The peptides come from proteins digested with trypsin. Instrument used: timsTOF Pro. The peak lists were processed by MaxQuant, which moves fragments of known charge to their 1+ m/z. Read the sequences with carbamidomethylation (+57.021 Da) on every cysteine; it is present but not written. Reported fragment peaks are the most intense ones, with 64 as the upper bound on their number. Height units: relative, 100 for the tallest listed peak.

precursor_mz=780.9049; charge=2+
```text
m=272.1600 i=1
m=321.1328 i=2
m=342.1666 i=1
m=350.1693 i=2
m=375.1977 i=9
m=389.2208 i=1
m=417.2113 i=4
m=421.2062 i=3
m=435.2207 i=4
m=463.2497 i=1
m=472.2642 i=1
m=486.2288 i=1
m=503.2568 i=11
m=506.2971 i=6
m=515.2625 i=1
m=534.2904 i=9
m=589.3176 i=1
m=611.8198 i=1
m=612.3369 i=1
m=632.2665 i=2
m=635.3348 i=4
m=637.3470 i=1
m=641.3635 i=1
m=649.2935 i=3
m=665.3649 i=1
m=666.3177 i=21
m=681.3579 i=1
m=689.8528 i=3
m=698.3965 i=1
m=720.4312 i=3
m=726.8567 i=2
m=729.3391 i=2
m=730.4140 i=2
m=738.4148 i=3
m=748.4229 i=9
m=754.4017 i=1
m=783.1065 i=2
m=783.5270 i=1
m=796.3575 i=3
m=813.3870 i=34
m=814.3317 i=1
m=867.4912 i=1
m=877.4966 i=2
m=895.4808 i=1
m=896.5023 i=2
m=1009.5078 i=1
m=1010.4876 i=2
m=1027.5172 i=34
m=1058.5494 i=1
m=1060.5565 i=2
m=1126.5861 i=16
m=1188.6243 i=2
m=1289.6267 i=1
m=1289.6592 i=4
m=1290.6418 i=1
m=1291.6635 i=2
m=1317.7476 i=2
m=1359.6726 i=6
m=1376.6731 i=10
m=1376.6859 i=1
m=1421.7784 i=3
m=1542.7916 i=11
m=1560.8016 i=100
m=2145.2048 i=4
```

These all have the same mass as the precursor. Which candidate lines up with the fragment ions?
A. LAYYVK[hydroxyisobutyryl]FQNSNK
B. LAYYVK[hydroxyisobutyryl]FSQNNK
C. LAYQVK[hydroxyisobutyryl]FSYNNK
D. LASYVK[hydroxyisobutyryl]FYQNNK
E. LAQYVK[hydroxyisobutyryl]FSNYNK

D - LASYVK[hydroxyisobutyryl]FYQNNK.

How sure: 90%
Annotation:
1560.80 → parent
813.39 → y6
1027.52 → y7
666.32 → y5
1126.59 → y8
503.26 → y4
534.29 → b5
375.20 → y3
748.42 → b6
506.30 → a5
417.21 → b4-H2O
435.22 → b4
1289.66 → y9
421.21 → ASYV internal
649.29 → y5-NH3
720.43 → a6
796.36 → y6-NH3
350.17 → SYV internal
730.41 → b6-H2O
1010.49 → y7-NH3
1376.69 → y10
895.48 → b7
486.23 → y4-NH3
272.16 → b3
867.49 → a7
1058.55 → b8